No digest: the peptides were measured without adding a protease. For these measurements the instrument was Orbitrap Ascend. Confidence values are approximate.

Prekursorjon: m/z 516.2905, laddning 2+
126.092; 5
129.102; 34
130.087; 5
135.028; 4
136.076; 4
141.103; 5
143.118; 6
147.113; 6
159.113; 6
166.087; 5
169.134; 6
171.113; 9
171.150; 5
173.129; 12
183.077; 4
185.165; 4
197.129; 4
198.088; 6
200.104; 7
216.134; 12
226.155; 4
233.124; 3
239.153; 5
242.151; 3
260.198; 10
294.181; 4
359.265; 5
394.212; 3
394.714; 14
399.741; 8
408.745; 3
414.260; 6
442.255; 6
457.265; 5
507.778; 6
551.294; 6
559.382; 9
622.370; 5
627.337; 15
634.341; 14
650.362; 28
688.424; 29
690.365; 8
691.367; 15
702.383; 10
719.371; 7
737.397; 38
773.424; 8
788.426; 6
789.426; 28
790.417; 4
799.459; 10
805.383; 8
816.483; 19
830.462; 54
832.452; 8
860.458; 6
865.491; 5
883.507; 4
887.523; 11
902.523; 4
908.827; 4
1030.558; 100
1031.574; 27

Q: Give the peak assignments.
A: 147.113 = y1 +K, 260.198 = y2 +L, 359.265 = y3 +V, 559.382 = y5 +TV, 688.424 = y6 +E, 816.483 = y7 +Q, 408.745 = y7 2+, 887.523 = y8 +A, 129.102 = y1-H2O, 130.087 = y1-NH3, 799.459 = y7-NH3, 399.741 = y7-H2O 2+, 198.088 = b3-H2O, 507.778 = prec-NH3 2+, 1031.574 = prec

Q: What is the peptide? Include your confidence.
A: GSAQETVVLK, almost certain

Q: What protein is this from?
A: ADAMTS-like protein 3 (ADAMTSL3, P82987), residues 985 to 994.